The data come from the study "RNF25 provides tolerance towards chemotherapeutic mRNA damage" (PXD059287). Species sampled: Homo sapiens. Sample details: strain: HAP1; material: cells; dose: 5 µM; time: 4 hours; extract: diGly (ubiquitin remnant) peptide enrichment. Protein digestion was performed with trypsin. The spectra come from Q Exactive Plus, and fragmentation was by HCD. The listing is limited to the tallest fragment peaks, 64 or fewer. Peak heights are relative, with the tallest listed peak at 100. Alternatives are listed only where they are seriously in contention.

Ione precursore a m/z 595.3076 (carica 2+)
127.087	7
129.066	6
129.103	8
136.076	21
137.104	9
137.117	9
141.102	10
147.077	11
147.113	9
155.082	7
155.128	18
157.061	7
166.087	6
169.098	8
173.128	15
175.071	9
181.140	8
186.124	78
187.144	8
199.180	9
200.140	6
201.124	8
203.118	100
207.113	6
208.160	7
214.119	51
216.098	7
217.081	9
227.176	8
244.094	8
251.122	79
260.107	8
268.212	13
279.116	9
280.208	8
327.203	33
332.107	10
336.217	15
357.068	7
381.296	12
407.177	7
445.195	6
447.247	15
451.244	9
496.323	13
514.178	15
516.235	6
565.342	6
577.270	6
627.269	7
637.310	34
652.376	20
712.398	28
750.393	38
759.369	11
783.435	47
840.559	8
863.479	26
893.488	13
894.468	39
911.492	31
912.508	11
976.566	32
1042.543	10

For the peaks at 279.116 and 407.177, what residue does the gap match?
The two peaks differ by 128.061; this matches glutamine (Q), residue mass 128.059.

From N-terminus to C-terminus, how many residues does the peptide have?
10 residues in total.

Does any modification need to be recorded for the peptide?
Yes, the peptide carries a heavy SILAC label on K10.

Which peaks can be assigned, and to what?
155.128 y1; 268.212 y2; 381.296 y3; 496.323 y4; 712.398 y6; 783.435 y7; 911.492 y8; 1042.543 y9; 279.116 b2; 407.177 b3; 137.117 y1-H2O; 893.488 y8-H2O; 894.468 y8-NH3; 447.247 y8-H2O(2+); 251.122 a2; 332.107 int(SED); 445.195 int(SEDL)

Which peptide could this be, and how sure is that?
FMQASEDLLK[Label:13C(6)15N(2)]
Posterior probability: 99%

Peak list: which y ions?
y1, y2, y3, y4, y6, y7, y8 and y9.

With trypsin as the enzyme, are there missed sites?
It has none.

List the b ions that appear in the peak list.
b2 and b3.